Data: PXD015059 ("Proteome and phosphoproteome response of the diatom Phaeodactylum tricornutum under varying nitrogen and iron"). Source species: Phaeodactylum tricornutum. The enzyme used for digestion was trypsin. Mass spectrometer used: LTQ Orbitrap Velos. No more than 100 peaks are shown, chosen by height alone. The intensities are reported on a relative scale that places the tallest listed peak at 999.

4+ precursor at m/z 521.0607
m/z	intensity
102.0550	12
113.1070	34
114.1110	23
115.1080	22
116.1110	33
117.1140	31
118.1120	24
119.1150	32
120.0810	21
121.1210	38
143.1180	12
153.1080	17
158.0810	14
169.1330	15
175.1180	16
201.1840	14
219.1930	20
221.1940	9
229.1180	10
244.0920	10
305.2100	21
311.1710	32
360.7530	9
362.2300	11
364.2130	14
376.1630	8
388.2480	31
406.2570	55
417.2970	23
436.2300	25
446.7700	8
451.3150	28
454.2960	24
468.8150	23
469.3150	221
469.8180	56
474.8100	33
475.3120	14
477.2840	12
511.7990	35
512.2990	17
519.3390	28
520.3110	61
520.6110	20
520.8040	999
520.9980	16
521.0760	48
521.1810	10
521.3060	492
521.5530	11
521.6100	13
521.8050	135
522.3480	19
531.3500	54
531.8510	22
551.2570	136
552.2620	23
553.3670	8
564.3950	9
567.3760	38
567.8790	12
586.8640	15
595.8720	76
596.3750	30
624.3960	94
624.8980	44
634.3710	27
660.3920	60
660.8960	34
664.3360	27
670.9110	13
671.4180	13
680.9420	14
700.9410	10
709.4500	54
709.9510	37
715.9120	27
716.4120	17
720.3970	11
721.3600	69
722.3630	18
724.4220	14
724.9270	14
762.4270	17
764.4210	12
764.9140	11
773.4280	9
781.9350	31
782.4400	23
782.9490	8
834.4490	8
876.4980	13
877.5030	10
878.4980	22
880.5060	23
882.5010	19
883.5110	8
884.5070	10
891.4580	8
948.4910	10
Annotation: y1 +R = 175.12; y3++ +LK[iTRAQ8plex] = 360.75; y4++ +L = 417.30; y5++ +D = 474.81; y6++ +I = 531.35; y7++ +E = 595.87; y8++ +E = 660.39; y9++ +Q = 724.42; y10++ +D = 781.94; b1 +[iTRAQ8plex]-T = 406.26; b2 +I = 519.34; b3 +D = 634.37; b4 +Q = 762.43; b5 +E = 891.46; y7-H2O++ = 586.86; y9-NH3++ = 715.91; y10-NH3++ = 773.43; immonium E = 102.06; whole tag = 305.21; reporter = 113.11; reporter = 114.11; reporter = 115.11; reporter = 116.11; reporter = 117.11; reporter = 118.11; reporter = 119.12; reporter = 121.12; y5++ isotope = 475.31; y6++ isotope = 531.85; y7++ isotope = 596.38; y8++ isotope = 660.90; y9-NH3++ isotope = 716.41; y9++ isotope = 724.93; y10++ isotope = 782.44
ID: [iTRAQ8plex]-TIDQEEIDLLK[iTRAQ8plex]R
Confidence: 99%
Modifications: an iTRAQ 8-plex tag on the N-terminus and an iTRAQ 8-plex tag on K11; Precursor mass error: +7.1 ppm; Backbone bonds with an ion: 10 of 11; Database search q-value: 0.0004; Source protein: Uncharacterized protein (PHATRDRAFT_43159, B7FQU4); Protein positions: 1511-1522; Order not fixed by the main ion series: L10-K11